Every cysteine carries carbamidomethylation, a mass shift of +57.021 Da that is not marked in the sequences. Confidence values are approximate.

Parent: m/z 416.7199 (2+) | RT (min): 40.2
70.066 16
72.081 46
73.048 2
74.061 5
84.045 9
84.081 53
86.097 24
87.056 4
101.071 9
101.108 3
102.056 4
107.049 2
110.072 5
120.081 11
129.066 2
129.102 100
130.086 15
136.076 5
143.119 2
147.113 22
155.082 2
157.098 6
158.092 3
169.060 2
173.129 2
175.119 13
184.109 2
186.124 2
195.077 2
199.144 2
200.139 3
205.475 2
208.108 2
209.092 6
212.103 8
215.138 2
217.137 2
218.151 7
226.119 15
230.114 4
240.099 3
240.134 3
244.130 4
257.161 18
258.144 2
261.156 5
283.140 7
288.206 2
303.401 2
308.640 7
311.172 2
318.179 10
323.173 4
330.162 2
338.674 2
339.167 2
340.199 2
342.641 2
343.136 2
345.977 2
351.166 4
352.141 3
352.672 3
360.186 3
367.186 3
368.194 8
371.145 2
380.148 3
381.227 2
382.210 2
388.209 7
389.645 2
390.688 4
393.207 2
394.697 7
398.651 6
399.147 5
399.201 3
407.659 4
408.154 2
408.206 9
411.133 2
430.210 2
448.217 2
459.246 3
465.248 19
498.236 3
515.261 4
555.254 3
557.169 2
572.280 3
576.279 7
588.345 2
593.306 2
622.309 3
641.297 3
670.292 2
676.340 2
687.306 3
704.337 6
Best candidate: GVT[-18.0106]QFGNK
ID confidence: highly likely
Modifications: dehydration on T3
Error: +1.6 ppm
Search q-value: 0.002
Protein match: Cleavage and polyadenylation specificity factor subunit 5 (NUDT21, O43809)
Measured neutral mass: 831.425 Da
Order not fixed by the main ion series: none
Identified fragments: y1 (147.11), y2 (261.16), y3 (318.18), y4 (465.25), y5 (593.31), y6 (676.34), y6^2 (338.67), y7^2 (388.21), b2 (157.10), b3 (240.13), b4 (368.19), b5 (515.26), b6 (572.28), y1-17 (130.09), y2-17 (244.13), y4-17 (448.22), y5-17 (576.28), y6-17^2 (330.16), b4-17 (351.17), b5-17 (498.24), b6-17 (555.25), a2 (129.10), a4 (340.20), precursor-17^2 (408.21), int(T[-18.0106]Q-28) (184.11), int(T[-18.0106]Q) (212.10), int(VT[-18.0106]Q) (311.17), Imm-V (72.08), Imm-Q-17 (84.05), Imm-K-17 (84.08), Imm-N (87.06), Imm-Q (101.07), Imm-K (101.11), Imm-F (120.08)

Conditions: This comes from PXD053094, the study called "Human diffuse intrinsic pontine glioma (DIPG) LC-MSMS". The sample was prepared from Homo sapiens. Cleaved with trypsin. Precursors were fragmented using HCD; instrument: Q Exactive HF.